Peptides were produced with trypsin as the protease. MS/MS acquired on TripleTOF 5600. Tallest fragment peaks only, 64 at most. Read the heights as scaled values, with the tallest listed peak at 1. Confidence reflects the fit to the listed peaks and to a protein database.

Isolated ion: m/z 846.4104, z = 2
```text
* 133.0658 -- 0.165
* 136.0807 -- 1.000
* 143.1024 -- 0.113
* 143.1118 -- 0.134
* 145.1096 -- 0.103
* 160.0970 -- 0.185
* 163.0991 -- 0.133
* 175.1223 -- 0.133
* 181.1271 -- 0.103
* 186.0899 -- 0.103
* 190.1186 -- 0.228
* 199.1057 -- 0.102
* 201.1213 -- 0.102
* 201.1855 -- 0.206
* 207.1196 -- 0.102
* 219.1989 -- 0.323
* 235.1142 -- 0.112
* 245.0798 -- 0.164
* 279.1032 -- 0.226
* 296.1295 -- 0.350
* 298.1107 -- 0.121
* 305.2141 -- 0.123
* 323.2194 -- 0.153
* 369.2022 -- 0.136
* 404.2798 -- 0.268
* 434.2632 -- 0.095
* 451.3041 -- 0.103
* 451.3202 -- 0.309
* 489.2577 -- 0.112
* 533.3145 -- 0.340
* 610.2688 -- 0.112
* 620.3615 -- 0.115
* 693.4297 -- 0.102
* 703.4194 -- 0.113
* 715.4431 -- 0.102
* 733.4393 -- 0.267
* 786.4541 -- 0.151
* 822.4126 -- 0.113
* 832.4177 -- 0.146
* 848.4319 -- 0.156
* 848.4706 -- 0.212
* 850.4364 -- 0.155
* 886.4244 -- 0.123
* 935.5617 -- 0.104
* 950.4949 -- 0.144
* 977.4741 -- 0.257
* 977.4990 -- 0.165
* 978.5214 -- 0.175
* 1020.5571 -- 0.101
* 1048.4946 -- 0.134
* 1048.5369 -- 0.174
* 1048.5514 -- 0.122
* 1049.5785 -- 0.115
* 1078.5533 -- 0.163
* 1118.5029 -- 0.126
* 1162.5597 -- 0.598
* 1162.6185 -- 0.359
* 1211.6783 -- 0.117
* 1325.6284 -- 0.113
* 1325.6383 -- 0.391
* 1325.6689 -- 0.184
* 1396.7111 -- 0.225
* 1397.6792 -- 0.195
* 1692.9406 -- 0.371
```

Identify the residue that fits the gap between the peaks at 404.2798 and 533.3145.
They sit 129.0347 apart, and that matches glutamate (E) (residue mass 129.0426).

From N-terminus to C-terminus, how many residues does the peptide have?
12 residues.

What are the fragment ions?
296.1295: y2, 404.2798: b1, 533.3145: b2, 620.3615: b3, 733.4393: b4, 848.4706: b5, 977.4990: b6, 1048.5514: b7, 1325.6383: b9, 1396.7111: b10, 715.4431: b4-H2O, 1020.5571: a7, 305.2141: intact tag

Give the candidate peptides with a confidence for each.
(itraq8)-VESIDEANYAYN - 0.99

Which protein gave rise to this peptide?
Bet v I/Major latex protein domain-containing protein (Ahy_B01g055598, A0A445AWT1), residues 70 to 81 (shared; other genes: 2).

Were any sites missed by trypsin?
None present.